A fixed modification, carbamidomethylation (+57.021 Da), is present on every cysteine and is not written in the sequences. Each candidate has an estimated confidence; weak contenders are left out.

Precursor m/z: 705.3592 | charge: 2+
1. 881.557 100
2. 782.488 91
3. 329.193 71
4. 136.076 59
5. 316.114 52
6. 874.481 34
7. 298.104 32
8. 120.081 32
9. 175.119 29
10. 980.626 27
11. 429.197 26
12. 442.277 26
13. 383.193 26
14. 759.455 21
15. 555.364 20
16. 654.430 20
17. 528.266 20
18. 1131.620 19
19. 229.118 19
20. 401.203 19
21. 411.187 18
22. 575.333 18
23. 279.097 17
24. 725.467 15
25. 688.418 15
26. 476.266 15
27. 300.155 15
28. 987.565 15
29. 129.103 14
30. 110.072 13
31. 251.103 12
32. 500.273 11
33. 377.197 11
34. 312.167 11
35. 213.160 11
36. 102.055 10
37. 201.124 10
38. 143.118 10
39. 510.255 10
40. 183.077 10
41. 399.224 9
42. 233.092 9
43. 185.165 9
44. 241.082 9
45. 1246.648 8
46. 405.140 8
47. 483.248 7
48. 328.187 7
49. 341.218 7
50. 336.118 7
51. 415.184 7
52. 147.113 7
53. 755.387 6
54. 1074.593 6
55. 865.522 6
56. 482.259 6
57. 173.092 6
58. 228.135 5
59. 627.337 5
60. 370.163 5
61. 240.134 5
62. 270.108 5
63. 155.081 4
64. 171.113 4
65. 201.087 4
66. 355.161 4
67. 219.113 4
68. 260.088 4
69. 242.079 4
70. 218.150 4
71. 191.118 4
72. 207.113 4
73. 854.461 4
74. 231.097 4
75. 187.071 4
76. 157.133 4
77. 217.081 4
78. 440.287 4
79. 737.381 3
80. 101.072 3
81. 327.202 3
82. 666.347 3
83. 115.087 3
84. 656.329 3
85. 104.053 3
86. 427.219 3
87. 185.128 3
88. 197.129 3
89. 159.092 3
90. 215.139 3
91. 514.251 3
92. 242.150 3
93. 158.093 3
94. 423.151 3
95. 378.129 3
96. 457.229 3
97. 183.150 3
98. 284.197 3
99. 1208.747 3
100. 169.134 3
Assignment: YDGSLDALVVAMR, confident
PTMs: none; Molecular formula: C61H100N16O20S; Monoisotopic mass: 1408.7021 Da; Bonds covered: 11 of 12; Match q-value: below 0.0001; Protein match: Glycosyl transferase, group 2 family protein (MXAN_4619, Q1D3I6)
Fragment ions: 175.119 -> y1, 377.197 -> y3, 476.266 -> y4, 575.333 -> y5, 688.418 -> y6, 759.455 -> y7, 874.481 -> y8, 987.565 -> y9, 1074.593 -> y10, 1131.620 -> y11, 1246.648 -> y12, 279.097 -> b2, 336.118 -> b3, 423.151 -> b4, 158.093 -> y1-NH3, 405.140 -> b4-H2O, 251.103 -> a2, 242.079 -> int DGS-H2O, 260.088 -> int DGS, 284.197 -> int ALV, 300.155 -> int LDA, 399.224 -> int DALV, 104.053 -> imm(M), 136.076 -> imm(Y)
Apparently also in the isolation window: EADLVVGAVLIPGR/2 at m/z 704.91, with 201.087 -> b2, 316.114 -> b3, 329.193 -> y3, 429.197 -> b4, 442.277 -> y4, 528.266 -> b5, 555.364 -> y5, 627.337 -> b6, 654.430 -> y6, 725.467 -> y7, 782.488 -> y8, 854.461 -> b9, 881.557 -> y9, 980.626 -> y10

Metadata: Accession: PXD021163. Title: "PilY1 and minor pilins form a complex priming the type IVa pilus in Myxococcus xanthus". In terms of species, the sample is from Myxococcus xanthus DK 1622. Sample conditions: strain: DK1622 derivative. Digestion enzyme: trypsin. MS instrument: Q Exactive.